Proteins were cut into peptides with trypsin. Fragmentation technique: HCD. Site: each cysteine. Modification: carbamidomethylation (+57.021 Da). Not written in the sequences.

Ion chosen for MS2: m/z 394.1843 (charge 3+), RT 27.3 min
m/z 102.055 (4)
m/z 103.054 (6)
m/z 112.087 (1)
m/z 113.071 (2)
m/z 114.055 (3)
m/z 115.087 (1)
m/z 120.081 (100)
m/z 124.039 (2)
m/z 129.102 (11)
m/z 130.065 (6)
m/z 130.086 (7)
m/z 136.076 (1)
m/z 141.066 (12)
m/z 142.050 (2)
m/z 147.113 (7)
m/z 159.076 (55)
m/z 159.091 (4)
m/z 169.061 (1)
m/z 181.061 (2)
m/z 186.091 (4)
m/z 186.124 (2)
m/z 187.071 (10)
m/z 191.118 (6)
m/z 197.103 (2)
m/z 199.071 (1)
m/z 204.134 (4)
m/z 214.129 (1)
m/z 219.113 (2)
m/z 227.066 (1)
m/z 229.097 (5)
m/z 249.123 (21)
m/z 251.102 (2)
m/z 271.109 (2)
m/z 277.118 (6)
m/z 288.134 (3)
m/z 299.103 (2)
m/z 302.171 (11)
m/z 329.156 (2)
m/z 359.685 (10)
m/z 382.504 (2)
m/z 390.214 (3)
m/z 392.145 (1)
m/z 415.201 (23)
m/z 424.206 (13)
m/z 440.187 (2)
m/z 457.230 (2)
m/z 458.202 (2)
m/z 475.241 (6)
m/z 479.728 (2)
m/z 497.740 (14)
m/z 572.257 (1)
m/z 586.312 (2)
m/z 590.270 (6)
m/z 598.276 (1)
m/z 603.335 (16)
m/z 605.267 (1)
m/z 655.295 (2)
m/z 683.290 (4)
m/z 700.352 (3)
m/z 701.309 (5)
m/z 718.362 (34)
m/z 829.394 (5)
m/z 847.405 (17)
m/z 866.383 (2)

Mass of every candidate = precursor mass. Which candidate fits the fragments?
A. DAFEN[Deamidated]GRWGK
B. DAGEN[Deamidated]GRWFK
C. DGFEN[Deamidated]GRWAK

Candidate A.

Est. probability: 0.99
Annotated peaks:
imm. F: 120.081
a2: 159.076
y6: 718.362
y7-H2O^2: 415.201
internal FE-CO: 249.123
y7: 847.405
y5: 603.335
y8^2: 497.740
y7^2: 424.206
y5^2: 302.171
y1-H2O: 129.102
b2: 187.071
y6^2: 359.685
y1-NH3: 130.086
y1: 147.113
internal FE: 277.118
internal AF-CO: 191.118
y7-H2O: 829.394
y2: 204.134
imm. W: 159.091
imm. E: 102.055
y3: 390.214
y5-NH3: 586.312
internal N[Deamidated]GR: 329.156
y2-H2O: 186.124
internal GRWG: 457.230
internal AF: 219.113
internal EN[Deamidated]GR: 458.202
internal FEN[Deamidated]: 392.145
imm. R-NH3: 112.087
b2-H2O: 169.061
internal GR: 214.129